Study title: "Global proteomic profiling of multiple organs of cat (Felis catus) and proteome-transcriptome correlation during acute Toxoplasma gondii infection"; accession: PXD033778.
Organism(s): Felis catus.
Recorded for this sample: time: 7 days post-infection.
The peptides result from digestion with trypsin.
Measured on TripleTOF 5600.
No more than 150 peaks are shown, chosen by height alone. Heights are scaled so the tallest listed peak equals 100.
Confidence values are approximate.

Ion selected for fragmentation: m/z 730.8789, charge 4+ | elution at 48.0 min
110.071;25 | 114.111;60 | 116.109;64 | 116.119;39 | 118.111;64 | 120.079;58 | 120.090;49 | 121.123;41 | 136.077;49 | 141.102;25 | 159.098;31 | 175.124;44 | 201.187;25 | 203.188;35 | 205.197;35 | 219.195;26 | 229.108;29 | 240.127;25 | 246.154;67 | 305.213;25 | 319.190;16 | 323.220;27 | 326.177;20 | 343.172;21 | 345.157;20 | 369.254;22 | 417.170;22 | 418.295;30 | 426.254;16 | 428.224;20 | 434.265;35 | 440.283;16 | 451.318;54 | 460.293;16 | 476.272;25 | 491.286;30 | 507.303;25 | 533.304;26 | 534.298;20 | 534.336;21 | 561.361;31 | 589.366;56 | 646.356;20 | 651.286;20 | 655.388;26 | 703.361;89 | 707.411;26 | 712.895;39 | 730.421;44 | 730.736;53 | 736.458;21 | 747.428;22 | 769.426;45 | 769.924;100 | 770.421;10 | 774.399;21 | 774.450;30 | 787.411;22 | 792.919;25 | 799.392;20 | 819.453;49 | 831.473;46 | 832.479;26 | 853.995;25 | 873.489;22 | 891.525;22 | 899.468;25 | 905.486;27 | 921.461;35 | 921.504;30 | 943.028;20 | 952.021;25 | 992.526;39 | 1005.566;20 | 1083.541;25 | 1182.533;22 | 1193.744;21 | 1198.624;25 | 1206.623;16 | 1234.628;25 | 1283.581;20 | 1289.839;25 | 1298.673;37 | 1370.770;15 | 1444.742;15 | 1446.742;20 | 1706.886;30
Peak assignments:
- y2 +AR, 246.154
- y6, 646.356
- y7 +G, 703.361
- y8 +A, 774.399
- y9 +F, 921.461
- y10 +A, 992.526
- y12 +C[Carbamidomethyl]M, 1283.581
- b1++ +[iTRAQ8plex]-K[iTRAQ8plex], 369.254
- b6++, 655.388
- b7++ +D, 712.895
- b8++ +N, 769.924
- b9++ +V, 819.453
- b10++ +C[Carbamidomethyl], 899.468
- y3-H2O, 343.172
- b5-NH3++, 589.366
- IC[Carbamidomethyl]A internal, 345.157
- reporter, 114.111
- reporter, 116.109
- reporter, 116.119
- reporter, 118.111
- b8++ M+1, 770.421
Proposed sequence: [iTRAQ8plex]-K[iTRAQ8plex]IC[Carbamidomethyl]ALDDNVC[Carbamidomethyl]MAFAGLTADAR [0.99]
Theoretical neutral mass: 2919.4866 Da
Error: -0.0 ppm
Share of listed intensity explained: 33%
Cleavages seen: 12 of 20
Protein: Proteasome subunit alpha type (PSMA7, A0ABI7WH12)
Protein positions: 111-131
Species: Felis catus
Neutral mass: 2919.486 Da
Order not shown by the fragments: I2-D6, L16-D19, A20-R21